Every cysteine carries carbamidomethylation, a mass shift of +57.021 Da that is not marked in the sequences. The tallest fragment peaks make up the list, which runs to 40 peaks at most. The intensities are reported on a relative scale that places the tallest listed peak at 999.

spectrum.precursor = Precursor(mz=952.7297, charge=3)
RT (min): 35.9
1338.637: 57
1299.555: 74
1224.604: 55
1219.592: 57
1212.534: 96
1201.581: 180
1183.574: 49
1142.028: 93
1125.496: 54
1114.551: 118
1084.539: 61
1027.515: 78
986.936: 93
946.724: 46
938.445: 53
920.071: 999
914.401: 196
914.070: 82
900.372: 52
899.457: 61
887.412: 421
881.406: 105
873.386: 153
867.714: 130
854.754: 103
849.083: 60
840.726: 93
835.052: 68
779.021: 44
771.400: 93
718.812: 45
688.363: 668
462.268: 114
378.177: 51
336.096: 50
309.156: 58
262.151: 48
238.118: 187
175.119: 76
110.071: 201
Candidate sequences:
* S[Phospho]APAS[Phospho]PNHAGVLSAHSSGAQT[Phospho]PESLSR (moderate, 75%)
* S[Phospho]APASPNHAGVLS[Phospho]AHSSGAQT[Phospho]PESLSR (very low, 5%)
The doubt is over which residue is modified.
Taxon: Homo sapiens
Observed mass: 2855.167 Da
Assignments (best match):
110.071  immonium H
175.119  y1
238.118  b3-H3PO4
262.151  y2
309.156  b4-H3PO4
336.096  b3
462.268  y4
688.363  y6
718.812  y13 2+
771.400  y7-H3PO4
873.386  y25 3+
899.457  y8-H3PO4
920.071  p-H3PO4 3+
946.724  p-H2O 3+
1027.515  y10-H3PO4
1114.551  y11-H3PO4
1125.496  y10
1142.028  y22 2+
1201.581  y12-H3PO4
1212.534  y11
1299.555  y12
1338.637  y13-H3PO4

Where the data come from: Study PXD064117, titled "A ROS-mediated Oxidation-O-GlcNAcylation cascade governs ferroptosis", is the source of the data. Taxon: Homo sapiens. Recorded for this sample: material: immunoprecipitated FOXK2 protein; extract: FOXK2 immunoprecipitation, S-Trap digest. The peptides come from proteins digested with trypsin. MS instrument: Orbitrap Fusion Lumos | fragmentation: HCD.